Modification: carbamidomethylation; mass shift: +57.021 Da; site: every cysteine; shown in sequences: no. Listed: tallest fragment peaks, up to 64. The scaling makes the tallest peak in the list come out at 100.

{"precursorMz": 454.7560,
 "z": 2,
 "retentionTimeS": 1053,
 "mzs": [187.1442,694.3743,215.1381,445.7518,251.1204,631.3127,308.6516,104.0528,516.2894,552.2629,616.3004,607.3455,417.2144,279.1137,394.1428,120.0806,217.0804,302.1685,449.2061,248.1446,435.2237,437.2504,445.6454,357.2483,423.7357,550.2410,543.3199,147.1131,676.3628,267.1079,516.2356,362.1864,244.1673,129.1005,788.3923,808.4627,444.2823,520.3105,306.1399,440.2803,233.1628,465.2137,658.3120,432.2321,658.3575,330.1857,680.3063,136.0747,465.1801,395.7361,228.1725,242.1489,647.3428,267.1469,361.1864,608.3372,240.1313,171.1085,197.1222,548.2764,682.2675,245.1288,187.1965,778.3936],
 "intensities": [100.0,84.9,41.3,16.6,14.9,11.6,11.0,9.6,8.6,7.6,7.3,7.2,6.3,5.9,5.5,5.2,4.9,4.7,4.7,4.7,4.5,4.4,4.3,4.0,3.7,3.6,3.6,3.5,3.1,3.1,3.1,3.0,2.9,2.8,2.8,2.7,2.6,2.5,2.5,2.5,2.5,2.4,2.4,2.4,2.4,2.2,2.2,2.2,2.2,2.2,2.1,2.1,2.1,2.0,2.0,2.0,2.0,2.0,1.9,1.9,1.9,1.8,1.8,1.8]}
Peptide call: TLSSYPIK
Confidence: secure
Formula: C42H69N9O13; Precursor mass error: -4.4 ppm; Matched intensity: 61%; Bonds covered: 5 of 7; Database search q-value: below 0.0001; Neutral mass: 907.497 Da; Stretches of unproven order: T1-L2, P6-I7
Ions assigned: 147.1131 is y1+; 357.2483 is y3+; 520.3105 is y4+; 607.3455 is y5+; 694.3743 is y6+; 215.1381 is b2+; 302.1685 is b3+; 552.2629 is b5+; 129.1005 is y1-H2O+; 676.3628 is y6-H2O+; 631.3127 is b6-H2O+; 187.1442 is a2+; 445.7518 is p-H2O++; 136.0747 is immonium Y

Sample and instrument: The biological material was derived from Homo sapiens. Recorded for this sample: strain: HepaRG; material: differentiated HepaRG cells; genotype: vector control. Digestion of the proteins employed trypsin. Mass spectrometer: 6550 iFunnel Q-TOF LC/MS.